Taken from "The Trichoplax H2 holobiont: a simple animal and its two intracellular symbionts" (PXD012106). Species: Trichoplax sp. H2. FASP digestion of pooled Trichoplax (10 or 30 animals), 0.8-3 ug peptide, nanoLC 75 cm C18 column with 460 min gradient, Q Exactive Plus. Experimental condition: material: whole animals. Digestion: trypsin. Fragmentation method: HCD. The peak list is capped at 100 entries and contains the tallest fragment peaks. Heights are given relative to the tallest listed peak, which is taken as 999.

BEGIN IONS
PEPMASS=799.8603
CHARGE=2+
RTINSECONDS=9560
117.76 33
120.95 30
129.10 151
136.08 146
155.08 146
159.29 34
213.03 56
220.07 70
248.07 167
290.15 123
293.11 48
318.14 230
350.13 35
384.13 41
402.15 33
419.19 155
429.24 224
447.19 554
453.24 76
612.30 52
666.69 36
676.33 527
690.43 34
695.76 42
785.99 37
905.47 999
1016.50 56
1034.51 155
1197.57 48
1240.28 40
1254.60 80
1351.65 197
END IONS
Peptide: SC(cam)PGYEPPVSFSGSK
How sure: good
Molecular formula: C70H103N17O24S | Monoisotopic mass: 1597.7083 Da | Error: -1.4 ppm | Cleavages seen: 6 of 14 | Protein: Agrin (TRIADDRAFT_57635, B3S003) | Location: 1372-1386 | Neutral mass: 1597.706 Da | Order not fixed by the main ion series: S1-C2, P7-V9, S10-K15
Interpreted peaks: 905.47 is y9, 447.19 is int PGYE, 676.33 is y13 2+, 318.14 is int PGY, 1351.65 is y13, 248.07 is b2, 1034.51 is y10, 129.10 is y1-H2O, 136.08 is immonium Y, 155.08 is int PG, 1254.60 is y12, 453.24 is y9 2+, 220.07 is a2, 1016.50 is y10-H2O, 612.30 is y6, 293.11 is int YE, 1197.57 is y11, 384.13 is b4-H2O, 350.13 is int GYE